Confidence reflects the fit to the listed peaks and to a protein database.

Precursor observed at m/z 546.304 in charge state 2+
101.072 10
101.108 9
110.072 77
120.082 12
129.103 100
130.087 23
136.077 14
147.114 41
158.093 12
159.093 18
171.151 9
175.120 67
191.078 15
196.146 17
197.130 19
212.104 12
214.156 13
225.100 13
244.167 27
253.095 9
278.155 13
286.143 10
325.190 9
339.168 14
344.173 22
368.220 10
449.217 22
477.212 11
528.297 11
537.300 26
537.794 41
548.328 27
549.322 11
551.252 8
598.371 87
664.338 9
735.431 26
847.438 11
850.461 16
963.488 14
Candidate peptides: {"QLDHPNIVR": "99%"}
Cleavages seen: 4 of 8
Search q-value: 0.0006
Residues whose order the peaks leave open: Q1-L2, P5-V8
Identified fragments:
598.371	y5
110.072	imm H
175.120	y1
537.794	parent-NH3++
537.300	parent-H2O++
735.431	y6
850.461	y7
339.168	b3-H2O
214.156	a2
225.100	int DH-CO
158.093	y1-NH3
212.104	int PN
477.212	b4-NH3
368.220	y6++
101.072	a1
325.190	int PNI
253.095	int DH

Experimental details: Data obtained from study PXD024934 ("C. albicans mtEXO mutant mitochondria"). This sample is of Candida albicans origin. The digest was prepared with trypsin. The instrument in this experiment was LTQ Orbitrap Elite; ions were fragmented by HCD.